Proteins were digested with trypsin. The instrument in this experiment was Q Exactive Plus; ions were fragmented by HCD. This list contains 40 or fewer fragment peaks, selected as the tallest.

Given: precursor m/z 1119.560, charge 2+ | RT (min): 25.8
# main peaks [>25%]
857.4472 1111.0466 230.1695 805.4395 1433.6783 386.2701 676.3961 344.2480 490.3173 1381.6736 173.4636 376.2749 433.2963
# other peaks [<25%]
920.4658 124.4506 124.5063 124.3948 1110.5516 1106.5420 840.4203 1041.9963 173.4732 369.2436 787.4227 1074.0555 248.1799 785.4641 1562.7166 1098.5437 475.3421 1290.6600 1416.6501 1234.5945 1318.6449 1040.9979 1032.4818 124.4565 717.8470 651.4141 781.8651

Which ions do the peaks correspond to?
230.1695 intact tag | 376.2749 y1 | 386.2701 b1 | 433.2963 y2 | 490.3173 y3 | 676.3961 y4 | 781.8651 b10++ | 787.4227 y5-H2O | 805.4395 y5 | 840.4203 b5-NH3 | 857.4472 b5 | 920.4658 y6 | 1106.5420 y7 | 1110.5516 p-H2O++ | 1111.0466 p-NH3++ | 1234.5945 y8 | 1290.6600 a8 | 1318.6449 b8 | 1381.6736 y9 | 1416.6501 b9-NH3 | 1433.6783 b9 | 1562.7166 b10

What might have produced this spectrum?
(+229.16)-RPVC(+57.02)DFQWDEWGGK(+229.16), 99%

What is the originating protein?
Trehalase (CTHT_0056580, G0SCB0, Chaetomium thermophilum), residues 644 to 657.

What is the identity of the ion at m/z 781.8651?
m/z 781.8651 is b10++: the first 10 residues (RPVCDFQWDE), charge 2+.

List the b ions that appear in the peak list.
b1, b5, b8, b9 and b10.